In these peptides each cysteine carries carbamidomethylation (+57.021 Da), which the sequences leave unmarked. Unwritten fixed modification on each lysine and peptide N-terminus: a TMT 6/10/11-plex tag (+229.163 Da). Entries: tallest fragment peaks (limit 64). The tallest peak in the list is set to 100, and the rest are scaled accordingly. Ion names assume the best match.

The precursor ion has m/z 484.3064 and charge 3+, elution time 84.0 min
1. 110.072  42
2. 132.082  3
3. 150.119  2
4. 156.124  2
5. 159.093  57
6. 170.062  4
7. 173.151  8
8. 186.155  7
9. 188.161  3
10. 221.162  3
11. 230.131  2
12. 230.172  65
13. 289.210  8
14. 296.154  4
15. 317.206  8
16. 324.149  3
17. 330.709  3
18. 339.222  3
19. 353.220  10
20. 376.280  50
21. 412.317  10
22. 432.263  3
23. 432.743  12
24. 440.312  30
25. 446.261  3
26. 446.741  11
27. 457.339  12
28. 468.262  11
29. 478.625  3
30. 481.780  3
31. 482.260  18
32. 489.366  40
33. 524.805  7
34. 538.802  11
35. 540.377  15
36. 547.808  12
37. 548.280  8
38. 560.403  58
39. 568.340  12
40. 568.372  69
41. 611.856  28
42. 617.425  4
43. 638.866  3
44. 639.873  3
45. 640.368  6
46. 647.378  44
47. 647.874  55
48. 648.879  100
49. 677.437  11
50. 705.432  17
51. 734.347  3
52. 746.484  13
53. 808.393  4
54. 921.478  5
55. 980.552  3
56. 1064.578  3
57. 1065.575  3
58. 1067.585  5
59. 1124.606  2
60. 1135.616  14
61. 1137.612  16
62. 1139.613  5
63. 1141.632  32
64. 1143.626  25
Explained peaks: imm(H) 110.072 | imm(W) 159.093 | cleaved tag 230.172 | int HW-CO 296.154 | int HW 324.149 | b4(2+) 353.220 | y1 376.280 | a2 412.317 | b2 440.312 | b5(2+) 446.261 | b6(2+) 481.780 | y2 489.366 | a3 540.377 | y3 560.403 | b3 568.372 | a4 677.437 | b4 705.432 | y4 746.484
Possible sequences:
* PLQHWALK, confident, 99%
Modifications: only the fixed ones; Formula: C64[13C]8H113N15[15N]2O14; Mass error: +7.7 ppm; Intensity explained: 48%; Cleavages seen: 6 of 7; Protein match: Dihydropteroate synthase DHPS (Dhaf_2792, B8FX97); Location: 26-33; Organism: Desulfitobacterium hafniense; Residues the ladder does not order: P1-L2

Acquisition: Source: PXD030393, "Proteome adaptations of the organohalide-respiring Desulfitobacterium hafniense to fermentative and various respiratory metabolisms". Derived from Desulfitobacterium hafniense DCB-2. Sample details: strain: DCB-2; material: cells; extract: OFF-Gel peptide fraction; fraction: 12. The protease here was trypsin. Fragmentation was carried out by HCD, with Orbitrap Fusion Lumos as the instrument.